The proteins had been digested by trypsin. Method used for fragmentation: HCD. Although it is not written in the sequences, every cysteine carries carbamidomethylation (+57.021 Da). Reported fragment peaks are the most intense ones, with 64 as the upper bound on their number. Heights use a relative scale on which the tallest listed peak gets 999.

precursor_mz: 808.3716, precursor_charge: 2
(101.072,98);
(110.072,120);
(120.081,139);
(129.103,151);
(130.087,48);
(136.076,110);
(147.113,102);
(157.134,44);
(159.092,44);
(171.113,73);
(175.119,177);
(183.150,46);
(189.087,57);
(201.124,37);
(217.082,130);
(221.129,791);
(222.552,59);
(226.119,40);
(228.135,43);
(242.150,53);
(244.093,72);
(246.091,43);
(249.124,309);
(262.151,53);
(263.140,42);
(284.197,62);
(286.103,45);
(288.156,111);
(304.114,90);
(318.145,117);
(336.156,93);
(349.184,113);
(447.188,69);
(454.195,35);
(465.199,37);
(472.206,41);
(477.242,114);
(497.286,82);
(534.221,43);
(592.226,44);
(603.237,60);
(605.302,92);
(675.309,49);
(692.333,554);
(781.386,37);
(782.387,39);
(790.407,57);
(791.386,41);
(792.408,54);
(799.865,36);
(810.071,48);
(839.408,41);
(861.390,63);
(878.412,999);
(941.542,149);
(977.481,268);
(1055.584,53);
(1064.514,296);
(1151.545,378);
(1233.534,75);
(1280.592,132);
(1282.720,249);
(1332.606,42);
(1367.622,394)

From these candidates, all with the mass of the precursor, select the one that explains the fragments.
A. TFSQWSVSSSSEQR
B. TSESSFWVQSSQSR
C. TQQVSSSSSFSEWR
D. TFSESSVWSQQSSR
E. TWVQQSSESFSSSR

D = TFSESSVWSQQSSR. How many b and y ions match? 5 for A, 7 for B, 1 for C, 15 for D and 3 for E.

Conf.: 99%
Fragment assignments: 101.072 [imm(Q)] | 120.081 [imm(F)] | 159.092 [imm(W)] | 175.119 [y(1)] | 189.087 [int. SE-CO] | 217.082 [int. SE] | 221.129 [a(2)] | 249.124 [b(2)] | 262.151 [y(2)] | 286.103 [int. SES-H2O] | 304.114 [int. SES] | 318.145 [b(3)-H2O] | 336.156 [b(3)] | 349.184 [y(3)] | 447.188 [b(4)-H2O] | 465.199 [b(4)] | 477.242 [y(4)] | 534.221 [b(5)-H2O] | 605.302 [y(5)] | 675.309 [y(6)-NH3] | 692.333 [y(6)] | 799.865 [parent-NH3²⁺] | 861.390 [y(7)-NH3] | 878.412 [y(7)] | 977.481 [y(8)] | 1064.514 [y(9)] | 1151.545 [y(10)] | 1280.592 [y(11)] | 1367.622 [y(12)]